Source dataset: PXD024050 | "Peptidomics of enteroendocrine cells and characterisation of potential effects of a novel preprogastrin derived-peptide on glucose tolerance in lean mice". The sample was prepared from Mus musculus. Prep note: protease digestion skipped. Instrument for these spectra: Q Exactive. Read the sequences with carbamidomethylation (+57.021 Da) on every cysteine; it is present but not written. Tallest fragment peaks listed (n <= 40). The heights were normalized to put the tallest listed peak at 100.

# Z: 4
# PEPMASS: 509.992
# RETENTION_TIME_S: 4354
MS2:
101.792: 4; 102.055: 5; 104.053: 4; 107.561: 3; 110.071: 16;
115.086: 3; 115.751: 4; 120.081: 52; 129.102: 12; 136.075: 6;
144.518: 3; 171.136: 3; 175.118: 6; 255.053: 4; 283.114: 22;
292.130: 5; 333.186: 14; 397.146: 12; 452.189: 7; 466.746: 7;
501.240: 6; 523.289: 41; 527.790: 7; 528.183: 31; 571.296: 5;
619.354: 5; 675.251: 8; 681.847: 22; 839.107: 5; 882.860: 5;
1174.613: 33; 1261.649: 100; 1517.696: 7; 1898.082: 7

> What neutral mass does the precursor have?
It is 2035.939 Da, since (m/z − 1.00728) × 4 gives that value.

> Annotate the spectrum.
imm. E 102.06
imm. M 104.05
imm. H 110.07
imm. F 120.08
y1 175.12
y3 333.19
b4 397.15
y8++ 466.75
y9++ 523.29
b5 528.18
b6 675.25
y12++ 681.85
y10 1174.61
y11 1261.65

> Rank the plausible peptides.
HSDGMFTSELSRLQDSAR, probability 0.99